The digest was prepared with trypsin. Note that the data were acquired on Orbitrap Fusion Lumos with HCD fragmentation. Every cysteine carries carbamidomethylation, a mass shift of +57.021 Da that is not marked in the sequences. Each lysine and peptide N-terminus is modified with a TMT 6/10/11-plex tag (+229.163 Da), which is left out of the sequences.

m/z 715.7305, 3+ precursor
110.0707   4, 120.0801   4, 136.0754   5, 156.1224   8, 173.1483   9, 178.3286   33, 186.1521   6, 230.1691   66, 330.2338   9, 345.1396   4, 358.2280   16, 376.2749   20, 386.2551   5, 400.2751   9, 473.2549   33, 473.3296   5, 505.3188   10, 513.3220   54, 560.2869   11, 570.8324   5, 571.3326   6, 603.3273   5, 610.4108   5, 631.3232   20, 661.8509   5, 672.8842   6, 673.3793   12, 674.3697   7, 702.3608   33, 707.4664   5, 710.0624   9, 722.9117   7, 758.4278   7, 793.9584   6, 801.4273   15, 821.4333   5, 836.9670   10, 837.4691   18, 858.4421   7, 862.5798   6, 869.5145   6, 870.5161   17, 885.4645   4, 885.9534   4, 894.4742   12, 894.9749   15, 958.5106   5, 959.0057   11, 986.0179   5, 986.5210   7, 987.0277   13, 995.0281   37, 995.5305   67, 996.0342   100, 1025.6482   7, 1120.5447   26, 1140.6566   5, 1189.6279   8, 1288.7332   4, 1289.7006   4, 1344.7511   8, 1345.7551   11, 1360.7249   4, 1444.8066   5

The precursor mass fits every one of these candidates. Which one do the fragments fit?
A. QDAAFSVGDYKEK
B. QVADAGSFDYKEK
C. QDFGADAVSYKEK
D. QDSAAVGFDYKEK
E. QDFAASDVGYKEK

D fits best. Matched b and y ions: 13 for A, 12 for B, 11 for C, 20 for D and 11 for E.

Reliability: 0.99
Fragment matches: y1 = 376.2749, y2 = 505.3188, y3 = 862.5798, y4 = 1025.6482, y4++ = 513.3220, y5 = 1140.6566, y5++ = 570.8324, y7 = 1344.7511, y7++ = 672.8842, y11++ = 836.9670, y12++ = 894.4742, b1 = 358.2280, b2 = 473.2549, b3 = 560.2869, b4 = 631.3232, b5 = 702.3608, b6 = 801.4273, b7 = 858.4421, b9 = 1120.5447, b12++ = 885.4645, a1 = 330.2338, a4 = 603.3273, a5 = 674.3697, prec-NH3+++ = 710.0624, internal DSAA = 345.1396, Imm-F = 120.0801, Imm-Y = 136.0754, intact tag = 230.1691, y5++ isotope = 571.3326, y11++ isotope = 837.4691, y12++ isotope = 894.9749, y7 isotope = 1345.7551